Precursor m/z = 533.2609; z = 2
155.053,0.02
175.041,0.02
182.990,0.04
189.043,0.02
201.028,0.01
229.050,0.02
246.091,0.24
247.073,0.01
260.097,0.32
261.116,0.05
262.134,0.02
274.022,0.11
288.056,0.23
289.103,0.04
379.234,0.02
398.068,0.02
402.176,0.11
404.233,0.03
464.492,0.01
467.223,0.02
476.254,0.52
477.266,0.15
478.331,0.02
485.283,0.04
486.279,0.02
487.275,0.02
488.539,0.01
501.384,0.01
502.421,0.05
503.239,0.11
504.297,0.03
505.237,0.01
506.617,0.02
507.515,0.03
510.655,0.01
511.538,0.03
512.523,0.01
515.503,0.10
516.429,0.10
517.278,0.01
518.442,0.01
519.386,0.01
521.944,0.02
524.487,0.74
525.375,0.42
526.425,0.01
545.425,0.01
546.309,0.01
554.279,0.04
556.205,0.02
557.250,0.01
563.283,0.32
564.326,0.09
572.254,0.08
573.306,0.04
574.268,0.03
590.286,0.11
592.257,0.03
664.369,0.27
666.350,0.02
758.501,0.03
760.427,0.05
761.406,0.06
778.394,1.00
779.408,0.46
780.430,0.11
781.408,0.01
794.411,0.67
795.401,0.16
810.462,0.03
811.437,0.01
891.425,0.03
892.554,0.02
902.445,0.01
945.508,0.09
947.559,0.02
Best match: C[Propionamide]INTSPGFR
Posterior probability: 0.65
Observed mass: 1064.507 Da
Interpreted peaks:
| m/z | ion |
|---|---|
| 402.18 | b3 |
| 476.25 | y4 |
| 503.24 | b4 |
| 563.28 | y5 |
| 572.25 | b5-18 |
| 778.39 | y7 |
| 779.41 | y7 M+1 |
| 891.43 | b8 |

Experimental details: Source species: Homo sapiens. Sample conditions: material: nucleus pulposus tissue; extract: total protein (RIPA and 2% SDS), SDS-PAGE pre-fractionated. Digested with trypsin. Which instrument and fragmentation? LTQ Orbitrap Velos and CID.